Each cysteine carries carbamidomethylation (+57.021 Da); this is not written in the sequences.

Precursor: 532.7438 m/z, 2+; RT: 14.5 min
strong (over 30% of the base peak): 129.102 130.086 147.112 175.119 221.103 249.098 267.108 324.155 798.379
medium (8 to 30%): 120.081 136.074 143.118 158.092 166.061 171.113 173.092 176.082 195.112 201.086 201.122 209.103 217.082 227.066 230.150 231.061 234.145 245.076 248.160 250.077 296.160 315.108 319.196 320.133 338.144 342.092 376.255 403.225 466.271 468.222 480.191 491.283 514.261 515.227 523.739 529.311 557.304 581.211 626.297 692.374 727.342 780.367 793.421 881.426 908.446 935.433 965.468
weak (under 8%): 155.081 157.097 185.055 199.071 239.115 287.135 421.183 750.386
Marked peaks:
120.081: F immonium
129.102: y1-H2O
130.086: y1-NH3
147.112: y1
230.150: y2-H2O
239.115: a2
248.160: y2
249.098: b2-H2O
267.108: b2
319.196: y3
320.133: b3-H2O
338.144: b3
421.183: b4-H2O
468.222: y8²⁺
480.191: internal ATCF
523.739: parent-H2O²⁺
581.211: b5-H2O
626.297: y5
727.342: y6
780.367: y7-H2O
798.379: y7
935.433: y8
Best match: EHATCFATK, very high
Modified residues: only the fixed ones
Theoretical neutral mass: 1063.4757 Da
Precursor mass error: -2.5 ppm
Source protein: Cell cycle checkpoint protein RAD1 (Rad1, Q9QWZ1)
Organism: Mus musculus

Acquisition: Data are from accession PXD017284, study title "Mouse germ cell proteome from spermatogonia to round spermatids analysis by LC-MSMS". The material is from Mus musculus. Cleaved with trypsin. Run on Q Exactive HF, fragmented with HCD.